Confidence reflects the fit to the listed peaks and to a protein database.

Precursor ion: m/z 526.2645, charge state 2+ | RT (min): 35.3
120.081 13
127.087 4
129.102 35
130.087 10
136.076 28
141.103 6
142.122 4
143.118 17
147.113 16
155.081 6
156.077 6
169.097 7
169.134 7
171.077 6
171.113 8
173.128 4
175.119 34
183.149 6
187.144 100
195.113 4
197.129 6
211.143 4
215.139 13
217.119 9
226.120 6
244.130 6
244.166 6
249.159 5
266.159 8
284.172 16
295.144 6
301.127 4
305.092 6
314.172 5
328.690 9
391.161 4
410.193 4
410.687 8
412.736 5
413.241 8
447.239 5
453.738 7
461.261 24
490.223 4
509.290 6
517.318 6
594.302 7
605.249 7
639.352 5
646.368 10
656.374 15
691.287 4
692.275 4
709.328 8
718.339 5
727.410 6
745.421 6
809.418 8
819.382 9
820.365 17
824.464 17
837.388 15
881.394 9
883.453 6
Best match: TIQDFYHK, 50%; TLQDFYHK, 50%
The sequence fits with Ile and with Leu.
Measured neutral mass: 1050.514 Da
Peaks accounted for under the best match: 120.081 -> immonium F, 129.102 -> y(1)-H2O, 130.087 -> y(1)-NH3, 136.076 -> immonium Y, 147.113 -> y(1), 187.144 -> a(2), 197.129 -> b(2)-H2O, 215.139 -> b(2), 266.159 -> y(2)-H2O, 284.172 -> y(2), 301.127 -> internal-YH, 391.161 -> internal-QDF, 410.193 -> y(6)-H2O 2+, 410.687 -> y(6)-NH3 2+, 447.239 -> y(3), 594.302 -> y(4), 709.328 -> y(5), 819.382 -> y(6)-H2O, 820.365 -> y(6)-NH3, 837.388 -> y(6)

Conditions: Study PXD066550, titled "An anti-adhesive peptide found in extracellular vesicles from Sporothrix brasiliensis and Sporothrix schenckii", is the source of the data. The sample was taken from Sporothrix sp. Extracellular vesicles were isolated from two sporotrichosis agents, Sporothrix brasiliensis and Sporothrix schenckii, grown on solid medium, and their protein cargo was characterised by label-free proteomics to find shared and species-specific components. Three biological replicates per species were run, mostly in technical duplicate. Digestion was done with trypsin. Mass spectrometer Orbitrap Exploris 480, fragmentation HCD.